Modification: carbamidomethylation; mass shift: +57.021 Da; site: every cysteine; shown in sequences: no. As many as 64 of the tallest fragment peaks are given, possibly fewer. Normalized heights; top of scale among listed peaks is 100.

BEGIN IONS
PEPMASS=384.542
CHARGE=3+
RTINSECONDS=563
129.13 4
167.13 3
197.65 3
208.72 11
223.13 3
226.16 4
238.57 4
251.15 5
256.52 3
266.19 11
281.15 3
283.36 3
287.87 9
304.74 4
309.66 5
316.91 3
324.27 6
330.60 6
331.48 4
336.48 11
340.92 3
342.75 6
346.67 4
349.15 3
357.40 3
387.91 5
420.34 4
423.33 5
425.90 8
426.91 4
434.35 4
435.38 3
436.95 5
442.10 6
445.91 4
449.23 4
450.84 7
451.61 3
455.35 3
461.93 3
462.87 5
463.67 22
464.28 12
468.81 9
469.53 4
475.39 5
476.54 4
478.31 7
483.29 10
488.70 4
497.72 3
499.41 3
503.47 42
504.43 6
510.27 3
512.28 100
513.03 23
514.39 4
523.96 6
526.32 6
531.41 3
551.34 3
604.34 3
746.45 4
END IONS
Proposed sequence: KPHEEDRLK
Confidence: 99%
Modifications: none; Matched intensity: 40%; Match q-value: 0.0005; Protein match: Intersectin-1 (Itsn1, Q9Z0R4); Location: 673-681; Protein's organism: Mus musculus
Annotation: 208.72 (y3^2) | 531.41 (y4) | 266.19 (y4^2) | 463.67 (y7^2) | 512.28 (y8^2) | 226.16 (b2) | 503.47 (b8^2)

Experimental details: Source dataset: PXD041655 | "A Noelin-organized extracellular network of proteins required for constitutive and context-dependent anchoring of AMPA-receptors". The study's record names Mus musculus and Rattus norvegicus. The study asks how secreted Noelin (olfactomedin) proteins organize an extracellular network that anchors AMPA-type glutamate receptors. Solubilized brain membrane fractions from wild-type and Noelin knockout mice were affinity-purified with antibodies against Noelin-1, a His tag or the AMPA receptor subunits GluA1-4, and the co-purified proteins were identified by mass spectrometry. The sample: method: Orbitrap Elite, nanoLC-MS/MS, CID top-10, positive; genotype: wild type; treatment: affinity purification with anti-GluA1-4 antibody mix. The protease used was trypsin. MS/MS fragmentation: CID. The fragment scans are low resolution (about ±0.5 m/z).